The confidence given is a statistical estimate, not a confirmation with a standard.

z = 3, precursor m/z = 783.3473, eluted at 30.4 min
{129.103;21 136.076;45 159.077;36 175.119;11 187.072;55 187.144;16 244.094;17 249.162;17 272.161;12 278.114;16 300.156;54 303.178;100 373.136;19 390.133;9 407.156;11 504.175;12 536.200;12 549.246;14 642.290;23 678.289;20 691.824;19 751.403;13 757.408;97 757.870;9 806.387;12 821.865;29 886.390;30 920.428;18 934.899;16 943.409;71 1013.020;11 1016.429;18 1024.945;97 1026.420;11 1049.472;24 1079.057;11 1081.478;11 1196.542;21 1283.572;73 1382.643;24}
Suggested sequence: DAIYNEEMVSFENKEMDQR
How sure: high, 99%
Alternatives: none in contention
Formula: C98H150N26O37S2; Mass error: +4.4 ppm; Bonds covered: 15 of 18; Source protein: Argininosuccinate synthase (argG, P61527); Organism: Methanococcus maripaludis; Measured neutral mass: 2347.020 Da; Residues whose order the peaks leave open: D1-A2, E7-M8, M16-D17
Assignments: 303.178 y2, 1024.945 y16^2, 1283.572 y10, 943.409 y15^2, 187.072 b2, 300.156 b3, 136.076 Y immonium, 159.077 a2, 886.390 y14^2, 821.865 y13^2, 1049.472 y8, 1382.643 y11, 642.290 y10^2, 1196.542 y9, 678.289 y5, 691.824 y11^2, 373.136 NEE internal, 920.428 y7, 1016.429 y16-NH3^2, 244.094 NE internal, 934.899 y15-NH3^2, 278.114 YN internal, 549.246 y4, 504.175 NEEM internal, 806.387 y6, 536.200 YNEE internal, 272.161 a3, 1081.478 y17^2, 407.156 YNE internal, 175.119 y1, 390.133 EEM internal

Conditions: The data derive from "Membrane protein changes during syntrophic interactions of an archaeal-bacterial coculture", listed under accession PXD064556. Organisms in this study: Nitratidesulfovibrio vulgaris str. Hildenborough and Methanococcus maripaludis S2. The sample: treatment: monoculture; material: whole cells; medium: CCMA medium, anaerobic, 37 °C; time: stationary phase. Digestion protease: trypsin. The instrument in this experiment was Orbitrap Exploris 480; ions were fragmented by HCD.